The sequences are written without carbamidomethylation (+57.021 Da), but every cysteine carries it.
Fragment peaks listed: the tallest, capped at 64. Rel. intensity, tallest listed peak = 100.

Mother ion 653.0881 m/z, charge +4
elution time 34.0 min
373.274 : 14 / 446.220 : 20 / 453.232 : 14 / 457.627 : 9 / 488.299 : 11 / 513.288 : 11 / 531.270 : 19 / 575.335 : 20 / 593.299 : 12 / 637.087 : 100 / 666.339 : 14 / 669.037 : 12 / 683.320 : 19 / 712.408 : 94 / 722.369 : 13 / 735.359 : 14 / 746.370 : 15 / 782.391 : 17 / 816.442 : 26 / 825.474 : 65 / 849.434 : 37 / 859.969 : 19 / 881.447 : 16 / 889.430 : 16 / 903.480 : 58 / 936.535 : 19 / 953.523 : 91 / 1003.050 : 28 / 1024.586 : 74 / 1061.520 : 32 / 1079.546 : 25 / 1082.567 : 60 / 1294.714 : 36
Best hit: M(ox)ANLCVVSSHTVNGVAQLHSDILK (confident, 99%)
Modified residues: oxidation on M1
Chemical formula: C110H185N33O36S2
Monoisotopic mass: 2608.3101 Da
Precursor mass error: +5.0 ppm
Share of listed intensity explained: 68%
Observed mass: 2608.323 Da
Residues the ladder does not order: M1-L4, C5-V7, H10-V12, N13-V15, I22-K24
Annotation: 637.087: precursor-CH4SO++++, 712.408: y(6), 953.523: y(8), 1024.586: y(9), 825.474: y(7), 1082.567: y(20)++, 903.480: y(17)++, 1294.714: y(12), 1061.520: b(20)++, 816.442: y(15)++, 575.335: y(5), 859.969: y(16)++, 373.274: y(3), 488.299: y(4)

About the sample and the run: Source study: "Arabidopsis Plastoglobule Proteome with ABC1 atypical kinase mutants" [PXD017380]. The sample was obtained from Arabidopsis thaliana. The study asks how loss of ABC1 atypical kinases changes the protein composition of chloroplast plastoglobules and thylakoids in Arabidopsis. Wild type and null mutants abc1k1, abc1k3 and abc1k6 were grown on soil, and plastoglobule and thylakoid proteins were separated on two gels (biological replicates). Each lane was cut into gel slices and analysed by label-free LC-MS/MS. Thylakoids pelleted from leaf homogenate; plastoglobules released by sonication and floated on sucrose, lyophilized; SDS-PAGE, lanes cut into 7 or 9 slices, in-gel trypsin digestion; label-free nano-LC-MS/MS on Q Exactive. Sample conditions: strain: Col-0; time: 2.5 weeks growth; medium: soil, 16 hour photoperiod. The peptides result from digestion with trypsin. Instrument: Q Exactive.